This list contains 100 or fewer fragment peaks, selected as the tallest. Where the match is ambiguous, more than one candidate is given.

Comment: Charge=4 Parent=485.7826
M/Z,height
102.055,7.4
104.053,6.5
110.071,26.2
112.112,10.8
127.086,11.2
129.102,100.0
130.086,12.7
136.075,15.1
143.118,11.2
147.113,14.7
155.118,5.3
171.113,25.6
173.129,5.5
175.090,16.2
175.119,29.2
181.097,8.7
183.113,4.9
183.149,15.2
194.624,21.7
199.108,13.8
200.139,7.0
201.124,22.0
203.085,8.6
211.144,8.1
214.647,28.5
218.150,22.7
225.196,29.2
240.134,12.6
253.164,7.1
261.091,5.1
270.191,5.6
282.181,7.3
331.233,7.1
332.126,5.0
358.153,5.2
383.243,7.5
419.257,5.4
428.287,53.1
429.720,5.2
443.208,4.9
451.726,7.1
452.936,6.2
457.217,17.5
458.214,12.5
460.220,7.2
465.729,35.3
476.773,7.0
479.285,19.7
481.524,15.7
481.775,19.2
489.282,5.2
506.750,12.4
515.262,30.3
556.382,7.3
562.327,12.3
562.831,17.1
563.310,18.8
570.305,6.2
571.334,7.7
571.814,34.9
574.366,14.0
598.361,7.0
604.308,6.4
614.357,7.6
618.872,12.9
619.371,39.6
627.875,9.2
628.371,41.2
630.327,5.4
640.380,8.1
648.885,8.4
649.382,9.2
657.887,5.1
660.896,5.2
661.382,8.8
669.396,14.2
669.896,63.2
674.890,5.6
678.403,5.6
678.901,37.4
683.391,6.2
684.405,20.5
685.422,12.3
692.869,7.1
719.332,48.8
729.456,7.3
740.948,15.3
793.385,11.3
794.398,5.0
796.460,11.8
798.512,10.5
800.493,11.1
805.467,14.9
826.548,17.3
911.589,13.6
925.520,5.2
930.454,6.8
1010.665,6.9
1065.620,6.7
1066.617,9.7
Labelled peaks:
- y1 +K, 147.113
- y2 +A, 218.150
- y3 +I, 331.233
- y4 +P, 428.287
- y4^2, 214.647
- y5 +K, 556.382
- y6 +E, 685.422
- y7 +L, 798.512
- y8 +L, 911.589
- y9 +V, 1010.665
- y10^2 +H, 574.366
- y10^3, 383.243
- y12^2 +GY, 684.405
- y13^2 +L, 740.948
- y14^2 +E, 805.467
- b2 +KA, 200.139
- b4 +ME, 460.220
- b6 +LG, 630.327
- b7 +Y, 793.385
- b8 +H, 930.454
- b8^2, 465.729
- b9^2 +V, 515.262
- b12^2 +LLE, 692.869
- y1-H2O, 129.102
- y1-NH3, 130.086
- y2-NH3, 201.124
- y14-H2O^2, 796.460
- b2-NH3, 183.113
- b8-NH3^2, 457.217
- b9-NH3^2, 506.750
- precursor-NH3^4, 481.524
- int PIA, 282.181
- int AME, 332.126
- int GYH, 358.153
- immonium E, 102.055
- immonium M, 104.053
- immonium H, 110.071
- immonium Y, 136.075
- precursor-NH3^4+i, 481.775
Candidate sequences:
- KAMELGYHVLLEKPIAK - almost certain
Calculated monoisotopic mass: 1939.0965 Da | Mass error: +2.5 ppm | Explained intensity: 44% | Backbone bonds with an ion: 15 of 16 | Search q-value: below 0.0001 | Protein match: Oxidoreductase domain protein (Amuc_2166, B2UPU5) | Protein's organism: Akkermansia muciniphila | Measured neutral mass: 1939.101 Da | Residues whose order the peaks leave open: K1-A2

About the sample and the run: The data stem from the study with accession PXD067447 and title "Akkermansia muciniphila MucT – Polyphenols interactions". The sample was sourced from Akkermansia muciniphila ATCC BAA-835. The sample: strain: MucT (ATCC BAA-835); material: cells; medium: basal medium; treatment: vehicle control; time: 21 h. The digestion used trypsin. The fragmentation method was HCD, and the measurements were made on Orbitrap Exploris 480.